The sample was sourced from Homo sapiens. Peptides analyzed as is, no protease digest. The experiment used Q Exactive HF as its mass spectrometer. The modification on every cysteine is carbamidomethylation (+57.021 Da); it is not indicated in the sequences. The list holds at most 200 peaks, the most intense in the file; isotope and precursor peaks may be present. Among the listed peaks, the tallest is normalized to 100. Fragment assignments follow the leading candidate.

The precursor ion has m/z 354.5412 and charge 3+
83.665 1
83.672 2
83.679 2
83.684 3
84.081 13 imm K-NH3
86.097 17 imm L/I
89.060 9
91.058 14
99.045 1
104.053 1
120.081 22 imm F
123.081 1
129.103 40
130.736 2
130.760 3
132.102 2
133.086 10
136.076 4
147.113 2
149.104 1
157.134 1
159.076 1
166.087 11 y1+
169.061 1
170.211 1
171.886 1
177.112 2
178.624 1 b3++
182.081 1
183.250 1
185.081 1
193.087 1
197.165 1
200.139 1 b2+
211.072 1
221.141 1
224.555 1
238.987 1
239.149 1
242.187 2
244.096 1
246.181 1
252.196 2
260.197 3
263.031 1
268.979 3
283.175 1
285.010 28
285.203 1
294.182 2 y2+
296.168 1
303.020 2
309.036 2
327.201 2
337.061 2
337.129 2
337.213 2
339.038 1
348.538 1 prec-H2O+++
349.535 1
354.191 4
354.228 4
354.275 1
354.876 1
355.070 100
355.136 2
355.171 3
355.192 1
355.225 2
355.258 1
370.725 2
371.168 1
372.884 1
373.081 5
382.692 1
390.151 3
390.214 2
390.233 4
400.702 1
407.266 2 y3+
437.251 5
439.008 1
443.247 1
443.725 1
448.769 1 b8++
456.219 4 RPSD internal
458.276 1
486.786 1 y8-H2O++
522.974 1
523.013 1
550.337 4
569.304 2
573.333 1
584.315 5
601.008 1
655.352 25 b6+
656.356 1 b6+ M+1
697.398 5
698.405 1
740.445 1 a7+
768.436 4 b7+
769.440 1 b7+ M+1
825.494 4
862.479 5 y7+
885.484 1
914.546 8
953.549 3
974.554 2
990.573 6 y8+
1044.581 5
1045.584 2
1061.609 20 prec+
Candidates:
1) AKRPSDIKF (prob. 0.99)
Modified residues: none
Molecular formula: C48H80N14O13
Theoretical neutral mass: 1060.6029 Da
Matched intensity: 27%
Backbone bonds with an ion: 6 of 8
Source protein: Phenylalanine--tRNA ligase beta subunit (FARSB, Q9NSD9)
Protein's organism: Homo sapiens
Observed mass: 1060.602 Da
Stretches of unproven order: P4-D6